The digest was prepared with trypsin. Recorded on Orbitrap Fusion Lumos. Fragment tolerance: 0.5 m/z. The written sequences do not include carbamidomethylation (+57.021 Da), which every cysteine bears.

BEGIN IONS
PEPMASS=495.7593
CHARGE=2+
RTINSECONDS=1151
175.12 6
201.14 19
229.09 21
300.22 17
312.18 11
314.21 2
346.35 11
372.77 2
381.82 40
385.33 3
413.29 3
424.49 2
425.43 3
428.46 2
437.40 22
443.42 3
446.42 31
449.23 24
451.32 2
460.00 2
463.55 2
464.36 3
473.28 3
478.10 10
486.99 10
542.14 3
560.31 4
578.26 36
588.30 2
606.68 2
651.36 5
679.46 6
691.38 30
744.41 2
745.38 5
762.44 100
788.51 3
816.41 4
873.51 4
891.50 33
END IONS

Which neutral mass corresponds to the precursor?
989.504 Da, from (m/z − 1.00728) × 2.

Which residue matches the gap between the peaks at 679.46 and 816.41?
Observed difference: 136.95. Matching residue: histidine (H). Residue mass: 137.06.

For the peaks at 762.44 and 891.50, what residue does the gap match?
Between the peaks lies a gap of 129.06, matching glutamate (E), for which the residue mass is 129.04.

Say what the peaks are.
175.12 = y1+ | 312.18 = y2+ | 449.23 = y3+ | 578.26 = y4+ | 691.38 = y5+ | 346.35 = y5++ | 762.44 = y6+ | 381.82 = y6++ | 891.50 = y7+ | 446.42 = y7++ | 229.09 = b2+ | 300.22 = b3+ | 413.29 = b4+ | 679.46 = b6+ | 816.41 = b7+ | 560.31 = y4-H2O+ | 744.41 = y6-H2O+ | 745.38 = y6-NH3+ | 873.51 = y7-H2O+ | 437.40 = y7-H2O++ | 201.14 = a2+ | 385.33 = a4+ | 651.36 = a6+ | 788.51 = a7+ | 486.99 = prec-H2O++

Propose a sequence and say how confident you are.
1. VEALEHHR (confident)

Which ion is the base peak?
Ion y6+ is the peak at m/z 762.44: the last 6 residues (ALEHHR), charge 1+.

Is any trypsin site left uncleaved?
No, none.